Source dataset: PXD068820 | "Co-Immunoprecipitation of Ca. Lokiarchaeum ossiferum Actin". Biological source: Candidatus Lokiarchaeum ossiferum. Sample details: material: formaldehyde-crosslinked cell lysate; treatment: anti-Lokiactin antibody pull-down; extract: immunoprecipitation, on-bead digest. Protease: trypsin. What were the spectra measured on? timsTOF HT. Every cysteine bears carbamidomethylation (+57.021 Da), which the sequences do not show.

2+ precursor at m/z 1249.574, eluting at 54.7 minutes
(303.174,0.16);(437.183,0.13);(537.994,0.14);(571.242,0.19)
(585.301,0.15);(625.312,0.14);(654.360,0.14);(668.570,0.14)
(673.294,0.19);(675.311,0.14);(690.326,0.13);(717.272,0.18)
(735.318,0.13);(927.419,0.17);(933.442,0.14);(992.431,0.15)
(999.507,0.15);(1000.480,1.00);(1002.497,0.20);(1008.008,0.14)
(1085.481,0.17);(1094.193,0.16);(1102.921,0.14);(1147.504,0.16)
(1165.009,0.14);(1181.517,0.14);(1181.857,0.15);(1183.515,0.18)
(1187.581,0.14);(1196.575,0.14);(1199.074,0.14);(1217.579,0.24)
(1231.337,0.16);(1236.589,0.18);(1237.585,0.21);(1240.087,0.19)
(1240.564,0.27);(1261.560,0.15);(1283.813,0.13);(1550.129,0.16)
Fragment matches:
1000.48 y8
1240.56 precursor-NH3++
1237.59 b10 13C
571.24 b5
1240.09 precursor-H2O++
1236.59 b10
1147.50 y9
303.17 y2
1261.56 y10
675.31 y5
Sequence: EQQNAFYEILNM(ox)PN(deam)LNEEQR isolated at M+1
Est. probability: 0.55
Not ruled out: other - 0.45